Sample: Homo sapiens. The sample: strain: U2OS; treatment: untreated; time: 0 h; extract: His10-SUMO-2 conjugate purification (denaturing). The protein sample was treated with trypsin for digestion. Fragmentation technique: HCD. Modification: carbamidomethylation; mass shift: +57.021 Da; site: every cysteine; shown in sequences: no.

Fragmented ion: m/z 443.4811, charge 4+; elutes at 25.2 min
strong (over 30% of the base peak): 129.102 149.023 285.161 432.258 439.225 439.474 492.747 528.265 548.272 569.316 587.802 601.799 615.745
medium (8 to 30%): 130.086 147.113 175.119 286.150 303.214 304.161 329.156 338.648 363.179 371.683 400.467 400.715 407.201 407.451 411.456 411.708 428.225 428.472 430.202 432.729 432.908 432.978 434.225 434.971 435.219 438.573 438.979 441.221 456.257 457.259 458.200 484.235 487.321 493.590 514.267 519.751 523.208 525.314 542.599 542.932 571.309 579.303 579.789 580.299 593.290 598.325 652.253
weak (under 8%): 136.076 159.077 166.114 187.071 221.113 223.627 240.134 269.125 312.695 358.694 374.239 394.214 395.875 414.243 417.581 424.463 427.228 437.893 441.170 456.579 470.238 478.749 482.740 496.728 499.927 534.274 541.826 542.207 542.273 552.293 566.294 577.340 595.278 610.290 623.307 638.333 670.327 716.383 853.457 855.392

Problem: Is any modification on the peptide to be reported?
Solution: The answer is yes: carbamylation on the N-terminus.

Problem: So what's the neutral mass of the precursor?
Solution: A neutral mass of 1769.895 Da follows from (m/z − 1.00728) × 4.

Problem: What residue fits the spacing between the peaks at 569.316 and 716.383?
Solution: The difference is 147.067, which corresponds to phenylalanine (F), residue mass 147.068.

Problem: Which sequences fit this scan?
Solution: [Carbamyl]-EREQRLEAFHERK (confidence 0.99)

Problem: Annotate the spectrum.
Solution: 147.113: y1; 303.214: y2; 432.258: y3; 569.316: y4; 285.161: y4^2+; 716.383: y5; 358.694: y5^2+; 394.214: y6^2+; 438.573: y10^3+; 400.467: y12^4+; 329.156: b2; 458.200: b3; 371.683: b5^2+; 428.225: b6^2+; 492.747: b7^2+; 528.265: b8^2+; 601.799: b9^2+; 670.327: b10^2+; 542.273: b12^3+; 129.102: y1-H2O; 130.086: y1-NH3; 414.243: y3-H2O; 552.293: y4-NH3; 441.170: b3-NH3; 484.235: b7-NH3^2+; 519.751: b8-NH3^2+; 593.290: b9-NH3^2+; 430.202: a3; 438.979: precursor-H2O^4+; 439.225: precursor-NH3^4+; 286.150: int(RE); 400.715: y12^4+ M+1; 439.474: precursor-NH3^4+ M+1